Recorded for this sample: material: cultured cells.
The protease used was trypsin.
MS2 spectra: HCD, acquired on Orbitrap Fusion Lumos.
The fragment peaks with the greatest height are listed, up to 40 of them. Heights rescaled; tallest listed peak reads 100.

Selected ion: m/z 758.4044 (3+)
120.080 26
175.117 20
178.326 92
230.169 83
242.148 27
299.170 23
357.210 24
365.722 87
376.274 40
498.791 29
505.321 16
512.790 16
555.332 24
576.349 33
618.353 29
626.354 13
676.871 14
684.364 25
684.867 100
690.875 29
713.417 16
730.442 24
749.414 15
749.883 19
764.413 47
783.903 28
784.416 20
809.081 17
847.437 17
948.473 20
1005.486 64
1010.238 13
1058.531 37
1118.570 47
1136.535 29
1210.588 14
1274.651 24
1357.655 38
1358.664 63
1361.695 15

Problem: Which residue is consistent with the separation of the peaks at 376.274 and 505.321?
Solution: The gap amounts to 129.047; the matching residue is glutamate (E) at residue mass 129.043.

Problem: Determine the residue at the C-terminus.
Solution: That is lysine (K).

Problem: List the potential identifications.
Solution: RK(tmt)TDFFIGGEEGMAEK(tmt) 0.99

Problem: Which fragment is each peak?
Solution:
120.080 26 F immonium
175.117 20 n/a
178.326 92 n/a
230.169 83 tag ion
242.148 27 n/a
299.170 23 n/a
357.210 24 b4-NH3++
365.722 87 b4++
376.274 40 y1
498.791 29 n/a
505.321 16 y2
512.790 16 b6++
555.332 24 n/a
576.349 33 y3
618.353 29 n/a
626.354 13 b9++
676.871 14 n/a
684.364 25 n/a
684.867 100 n/a
690.875 29 b10++
713.417 16 b4-NH3
730.442 24 b4
749.414 15 n/a
749.883 19 n/a
764.413 47 y5
783.903 28 b12++
784.416 20 n/a
809.081 17 n/a
847.437 17 n/a
948.473 20 n/a
1005.486 64 n/a
1010.238 13 n/a
1058.531 37 n/a
1118.570 47 n/a
1136.535 29 y9
1210.588 14 n/a
1274.651 24 n/a
1357.655 38 n/a
1358.664 63 n/a
1361.695 15 n/a

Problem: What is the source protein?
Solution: Nuclear migration protein nudC (NUDC, Q9Y266), residues 38 to 53.

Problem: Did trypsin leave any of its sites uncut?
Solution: Missed cleavage count: 2; located after R1 and K2.

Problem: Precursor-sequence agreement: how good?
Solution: The expected m/z is 758.4049, making the error -0.6 ppm.

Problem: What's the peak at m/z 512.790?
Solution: m/z 512.790 is b6++: the first 6 residues (RKTDFF), charge 2+.